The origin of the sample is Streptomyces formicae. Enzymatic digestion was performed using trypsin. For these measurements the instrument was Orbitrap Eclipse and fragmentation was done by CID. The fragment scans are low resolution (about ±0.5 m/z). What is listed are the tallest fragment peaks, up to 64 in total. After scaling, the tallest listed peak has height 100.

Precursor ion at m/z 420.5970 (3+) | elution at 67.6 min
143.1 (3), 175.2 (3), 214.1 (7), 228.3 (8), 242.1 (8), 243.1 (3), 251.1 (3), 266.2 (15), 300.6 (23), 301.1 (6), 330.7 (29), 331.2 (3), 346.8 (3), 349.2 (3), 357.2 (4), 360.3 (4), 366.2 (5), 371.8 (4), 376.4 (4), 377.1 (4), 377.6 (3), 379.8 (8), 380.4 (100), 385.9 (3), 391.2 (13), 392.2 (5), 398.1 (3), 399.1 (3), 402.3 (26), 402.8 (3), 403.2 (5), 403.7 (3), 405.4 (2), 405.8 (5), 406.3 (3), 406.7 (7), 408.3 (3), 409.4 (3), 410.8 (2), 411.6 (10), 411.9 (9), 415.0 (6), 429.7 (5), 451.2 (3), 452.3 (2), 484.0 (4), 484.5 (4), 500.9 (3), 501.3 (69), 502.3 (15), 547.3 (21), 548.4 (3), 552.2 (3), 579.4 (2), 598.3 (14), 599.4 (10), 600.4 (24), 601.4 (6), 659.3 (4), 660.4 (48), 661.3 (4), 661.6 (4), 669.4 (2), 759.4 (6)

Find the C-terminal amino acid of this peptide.
Arginine [R].

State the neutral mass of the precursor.
It comes to 1258.769 Da, via (m/z − 1.00728) × 3.

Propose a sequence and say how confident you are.
- [+304.2071]-AGGGLVVNLR	firm

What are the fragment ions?
175.2 y1, 300.6 y5^2, 330.7 b5^2, 357.2 y6^2, 380.4 b6^2, 385.9 y7^2, 402.3 y3, 501.3 y4, 502.3 y4+i, 547.3 b4, 548.4 b4+i, 600.4 y5, 601.4 y5+i, 660.4 b5, 661.3 b5+i, 759.4 b6

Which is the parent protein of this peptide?
SMP-30/gluconolactonase/LRE family protein (J4032_16335, A0ABY3WJU6), residues 70 to 79 (other genes whose proteins hold it: 1).